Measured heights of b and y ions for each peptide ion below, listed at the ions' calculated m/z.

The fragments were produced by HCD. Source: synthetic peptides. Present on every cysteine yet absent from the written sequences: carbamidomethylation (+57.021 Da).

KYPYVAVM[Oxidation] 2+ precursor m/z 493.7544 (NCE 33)
166.053 : 100.0 = y1
265.122 : 25.0 = y2
292.166 : 5.0 = b2
336.159 : 6.0 = y3
435.227 : 2.0 = y4
552.282 : 4.0 = b4
651.350 : 8.0 = b5
695.343 : 4.0 = y6
722.387 : 12.0 = b6
821.456 : 5.0 = b7

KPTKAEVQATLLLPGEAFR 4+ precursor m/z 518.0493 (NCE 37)
175.119 : 13.0 = y1
226.155 : 5.0 = b2
322.187 : 3.0 = y2
327.203 : 2.0 = b3
338.674 : 51.0 = y6++
393.224 : 15.0 = y3
441.756 : 4.0 = b8++
455.298 : 2.0 = b4
477.274 : 4.0 = b9++
522.267 : 11.0 = y4
526.335 : 2.0 = b5
527.798 : 12.0 = b10++
579.289 : 58.0 = y5
584.340 : 11.0 = b11++
640.882 : 2.0 = b12++
655.377 : 5.0 = b6
676.341 : 100.0 = y6
754.446 : 6.0 = b7
789.425 : 4.0 = y7
882.504 : 4.0 = b8
953.541 : 4.0 = b9
1054.589 : 4.0 = b10
1167.673 : 4.0 = b11

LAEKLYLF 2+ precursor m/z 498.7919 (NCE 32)
166.086 : 100.0 = y1
185.128 : 21.0 = b2
279.170 : 9.0 = y2
314.171 : 8.0 = b3
442.266 : 18.0 = b4
555.350 : 15.0 = b5
683.413 : 7.0 = y5
718.413 : 51.0 = b6
812.455 : 15.0 = y6
831.497 : 31.0 = b7
883.492 : 13.0 = y7

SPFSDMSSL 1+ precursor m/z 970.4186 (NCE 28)
185.092 : 26.0 = b2
332.160 : 49.0 = b3
419.193 : 30.0 = b4
534.219 : 100.0 = b5
665.260 : 61.0 = b6
752.292 : 42.0 = b7
839.324 : 16.0 = b8
883.387 : 20.0 = y8

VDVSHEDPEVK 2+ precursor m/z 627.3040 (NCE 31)
147.113 : 48.0 = y1
215.103 : 20.0 = b2
246.181 : 56.0 = y2
314.171 : 7.0 = b3
375.224 : 4.0 = y3
427.206 : 20.0 = y7++
470.722 : 28.0 = y8++
472.277 : 100.0 = y4
520.256 : 35.0 = y9++
538.262 : 9.0 = b5
577.770 : 19.0 = y10++
587.304 : 9.0 = y5
667.305 : 14.0 = b6
716.346 : 18.0 = y6
782.332 : 67.0 = b7
853.405 : 16.0 = y7
940.437 : 26.0 = y8
1008.427 : 29.0 = b9
1039.505 : 6.0 = y9
1107.495 : 16.0 = b10

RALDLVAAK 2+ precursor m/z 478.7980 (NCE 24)
147.113 : 57.0 = y1
218.150 : 46.0 = y2
289.187 : 38.0 = y3
334.708 : 20.0 = b6++
370.227 : 39.0 = b7++
388.255 : 8.0 = y4
456.257 : 45.0 = b4
501.340 : 46.0 = y5
569.341 : 27.0 = b5
668.409 : 71.0 = b6
739.446 : 99.0 = b7
800.488 : 6.0 = y8
810.483 : 100.0 = b8

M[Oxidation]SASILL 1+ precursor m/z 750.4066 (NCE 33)
235.075 : 100.0 = b2
245.186 : 11.0 = y2
306.112 : 77.0 = b3
393.144 : 50.0 = b4
506.228 : 15.0 = b5
619.312 : 7.0 = b6

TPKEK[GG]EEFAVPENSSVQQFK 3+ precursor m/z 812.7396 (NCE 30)
147.113 : 2.0 = y1
199.108 : 10.0 = b2
294.181 : 4.0 = y2
327.203 : 2.0 = b3
422.240 : 4.0 = y3
456.245 : 3.0 = b4
478.738 : 3.0 = b7++
550.298 : 10.0 = y4
552.272 : 9.0 = b8++
582.288 : 83.0 = y10++
587.791 : 43.0 = b9++
631.822 : 6.0 = y11++
637.325 : 22.0 = b10++
649.367 : 5.0 = y5
685.851 : 1.0 = b11++
698.383 : 3.0 = b5
736.399 : 8.0 = y6
823.431 : 10.0 = y7
827.426 : 4.0 = b6
937.474 : 22.0 = y8
956.468 : 6.0 = b7
1066.516 : 11.0 = y9
1103.537 : 5.0 = b8
1145.553 : 3.0 = b19++
1163.569 : 100.0 = y10
1174.574 : 14.0 = b9
1262.638 : 3.0 = y11
1273.642 : 27.0 = b10
1333.675 : 1.0 = y12

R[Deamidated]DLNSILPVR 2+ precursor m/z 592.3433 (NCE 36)
175.119 : 59.0 = y1
273.119 : 8.0 = b2
274.187 : 2.0 = y2
371.240 : 87.0 = y3
386.203 : 3.0 = b3
484.324 : 69.0 = y4
500.246 : 21.0 = b4
587.278 : 3.0 = b5
597.408 : 41.0 = y5
684.440 : 100.0 = y6
700.362 : 10.0 = b6
798.483 : 66.0 = y7
813.446 : 17.0 = b7
911.567 : 24.0 = y8
1009.568 : 10.0 = b9
1026.594 : 19.0 = y9

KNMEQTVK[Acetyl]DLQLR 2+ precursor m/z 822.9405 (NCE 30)
175.119 : 36.0 = y1
243.145 : 24.0 = b2
288.203 : 19.0 = y2
374.186 : 20.0 = b3
416.262 : 19.0 = y3
503.228 : 19.0 = b4
529.346 : 90.0 = y4
631.287 : 15.0 = b5
644.373 : 43.0 = y5
732.334 : 11.0 = b6
758.893 : 4.0 = y12++
831.403 : 18.0 = b7
913.547 : 59.0 = y7
1001.508 : 10.0 = b8
1014.594 : 100.0 = y8
1116.535 : 29.0 = b9
1142.653 : 75.0 = y9
1229.620 : 4.0 = b10
1271.695 : 57.0 = y10
1402.736 : 54.0 = y11
1516.779 : 47.0 = y12

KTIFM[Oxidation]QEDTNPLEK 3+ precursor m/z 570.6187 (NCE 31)
147.113 : 23.0 = y1
230.150 : 10.0 = b2
243.650 : 11.0 = y4++
245.655 : 1.0 = b4++
276.155 : 24.0 = y2
300.671 : 1.0 = y5++
319.173 : 21.0 = b5++
343.234 : 28.0 = b3
383.202 : 4.0 = b6++
389.239 : 7.0 = y3
447.723 : 4.0 = b7++
486.292 : 100.0 = y4
490.302 : 54.0 = b4
505.237 : 1.0 = b8++
537.259 : 2.0 = y9++
555.760 : 2.0 = b9++
600.335 : 26.0 = y5
610.777 : 6.0 = y10++
637.338 : 23.0 = b5
701.383 : 45.0 = y6
740.853 : 7.0 = y12++
765.396 : 19.0 = b6
791.377 : 2.0 = y13++
816.410 : 91.0 = y7
894.439 : 5.0 = b7
945.452 : 28.0 = y8
1009.466 : 5.0 = b8
1073.511 : 7.0 = y9
1110.514 : 2.0 = b9
1224.557 : 4.0 = b10

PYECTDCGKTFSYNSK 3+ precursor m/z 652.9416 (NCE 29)
147.113 : 21.2 = y1
234.145 : 21.2 = y2
261.123 : 51.5 = b2
348.188 : 15.1 = y3
390.166 : 27.3 = b3
487.751 : 3.0 = y8++
511.251 : 12.1 = y4
550.197 : 9.1 = b4
596.277 : 39.4 = y10++
598.283 : 27.3 = y5
606.737 : 6.1 = b10++
651.244 : 6.1 = b5
653.790 : 48.5 = y11++
704.314 : 21.2 = y12++
745.352 : 30.3 = y6
766.271 : 24.2 = b6
784.329 : 66.7 = y13++
846.399 : 51.5 = y7
848.851 : 97.0 = y14++
926.302 : 3.0 = b7
930.382 : 100.0 = y15++
974.494 : 6.1 = y8
983.323 : 6.1 = b8
1031.516 : 12.1 = y9
1111.418 : 6.1 = b9
1191.546 : 9.1 = y10
1306.573 : 6.1 = y11
1407.621 : 6.1 = y12
1567.652 : 3.0 = y13